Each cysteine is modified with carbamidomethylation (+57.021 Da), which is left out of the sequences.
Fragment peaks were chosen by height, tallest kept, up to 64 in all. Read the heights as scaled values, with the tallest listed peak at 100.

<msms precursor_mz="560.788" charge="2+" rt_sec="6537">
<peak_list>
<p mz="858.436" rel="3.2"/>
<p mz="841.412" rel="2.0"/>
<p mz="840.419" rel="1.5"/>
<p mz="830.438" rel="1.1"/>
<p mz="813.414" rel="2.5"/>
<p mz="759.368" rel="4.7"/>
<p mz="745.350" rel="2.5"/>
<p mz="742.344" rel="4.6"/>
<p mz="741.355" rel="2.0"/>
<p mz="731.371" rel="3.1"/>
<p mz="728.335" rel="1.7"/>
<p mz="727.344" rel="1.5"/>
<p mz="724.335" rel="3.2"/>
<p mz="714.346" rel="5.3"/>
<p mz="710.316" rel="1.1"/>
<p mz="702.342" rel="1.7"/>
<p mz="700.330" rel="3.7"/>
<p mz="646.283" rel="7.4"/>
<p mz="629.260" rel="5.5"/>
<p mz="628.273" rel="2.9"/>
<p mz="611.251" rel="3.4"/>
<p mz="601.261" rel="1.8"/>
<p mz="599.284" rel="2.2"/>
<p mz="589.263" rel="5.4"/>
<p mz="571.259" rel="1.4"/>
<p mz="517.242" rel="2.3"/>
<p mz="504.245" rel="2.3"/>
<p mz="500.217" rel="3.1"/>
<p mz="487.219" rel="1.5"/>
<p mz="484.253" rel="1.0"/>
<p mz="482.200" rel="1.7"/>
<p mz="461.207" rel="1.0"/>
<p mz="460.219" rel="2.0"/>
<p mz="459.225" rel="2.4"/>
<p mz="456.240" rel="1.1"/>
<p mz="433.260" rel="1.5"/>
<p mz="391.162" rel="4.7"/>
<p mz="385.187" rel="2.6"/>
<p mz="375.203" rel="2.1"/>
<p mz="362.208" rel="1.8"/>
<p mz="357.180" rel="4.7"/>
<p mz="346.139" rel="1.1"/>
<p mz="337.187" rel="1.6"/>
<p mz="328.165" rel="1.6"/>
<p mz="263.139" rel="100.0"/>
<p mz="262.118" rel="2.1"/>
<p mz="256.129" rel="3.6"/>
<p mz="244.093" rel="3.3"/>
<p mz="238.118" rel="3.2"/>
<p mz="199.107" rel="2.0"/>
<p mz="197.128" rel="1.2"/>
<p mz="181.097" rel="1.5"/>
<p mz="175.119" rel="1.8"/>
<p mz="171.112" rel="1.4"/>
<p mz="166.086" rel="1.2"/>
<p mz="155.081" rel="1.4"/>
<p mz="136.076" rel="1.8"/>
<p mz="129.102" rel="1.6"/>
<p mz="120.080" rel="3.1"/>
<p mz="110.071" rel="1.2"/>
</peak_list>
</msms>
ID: GPTFNEIVPF (confident, 99%)
Molecular formula: C54H77N11O15 | Calculated monoisotopic mass: 1119.5601 Da | Explained intensity: 76% | Measured neutral mass: 1119.561 Da
Annotation: [(120.080, "imm. F"), (155.081, "b2+"), (166.086, "y1+"), (171.112, "internal-PT-CO"), (181.097, "internal-PT-H2O"), (197.128, "internal-VP"), (199.107, "internal-PT"), (238.118, "b3-H2O+"), (244.093, "internal-NE"), (256.129, "b3+"), (262.118, "internal-FN"), (263.139, "y2+"), (362.208, "y3+"), (385.187, "b4-H2O+"), (391.162, "internal-FNE"), (460.219, "internal-PTFN"), (500.217, "b5-NH3+"), (504.245, "internal-FNEI"), (517.242, "b5+"), (589.263, "internal-PTFNE"), (628.273, "b6-H2O+"), (629.260, "b6-NH3+"), (646.283, "b6+"), (702.342, "internal-PTFNEI"), (731.371, "a7+"), (741.355, "b7-H2O+"), (742.344, "b7-NH3+"), (759.368, "b7+"), (830.438, "a8+"), (840.419, "b8-H2O+"), (841.412, "b8-NH3+"), (858.436, "b8+")]

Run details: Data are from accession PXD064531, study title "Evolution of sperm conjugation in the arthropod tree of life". Proteins were cut into peptides with trypsin. Instrument = Orbitrap Fusion Lumos.